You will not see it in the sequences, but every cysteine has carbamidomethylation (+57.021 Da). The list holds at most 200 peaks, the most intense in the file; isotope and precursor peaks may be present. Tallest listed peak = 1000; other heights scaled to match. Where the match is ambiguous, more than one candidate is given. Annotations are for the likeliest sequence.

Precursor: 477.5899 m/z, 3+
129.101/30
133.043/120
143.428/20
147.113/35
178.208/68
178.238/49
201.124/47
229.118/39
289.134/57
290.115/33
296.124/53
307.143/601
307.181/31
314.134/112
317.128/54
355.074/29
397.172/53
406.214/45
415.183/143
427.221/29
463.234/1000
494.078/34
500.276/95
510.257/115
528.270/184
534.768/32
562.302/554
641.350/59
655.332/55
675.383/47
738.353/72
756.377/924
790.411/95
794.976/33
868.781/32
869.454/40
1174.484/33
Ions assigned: 147.113 y1 | 307.143 y2 | 406.214 y3 | 463.234 y4 | 562.302 y5 | 675.383 y6 | 790.411 y7 | 314.134 b3 | 415.183 b4 | 528.270 b5 | 641.350 b6 | 756.377 b7 | 869.454 b8 | 129.101 y1-H2O | 289.134 y2-H2O | 290.115 y2-NH3 | 500.276 y9-NH3(2+) | 296.124 b3-H2O | 397.172 b4-H2O | 510.257 b5-H2O | 201.124 internal LD-CO | 229.118 internal LD | 317.128 internal GVC | 427.221 internal PDTL | 655.332 internal PDTLLD | 133.043 immonium C(cam)
Top candidate: TPDTLLDIVGVCK
Conf.: 99%
Mods: only the fixed ones
Precursor mass error: -0.6 ppm
Bond coverage: 10 of 12
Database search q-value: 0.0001
Neutral mass: 1429.748 Da
Order not fixed by the main ion series: T1-D3

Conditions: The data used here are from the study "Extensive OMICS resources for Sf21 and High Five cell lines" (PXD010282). Species in the dataset: Spodoptera frugiperda and Trichoplusia ni. Sample conditions: strain: High Five; material: cells; extract: tryptic peptides, high pH reversed-phase prefractionated; method: MaxQuant Andromeda peak list, HCD FTMS. Digest: trypsin. Note that fragments of known charge are reported as if singly charged.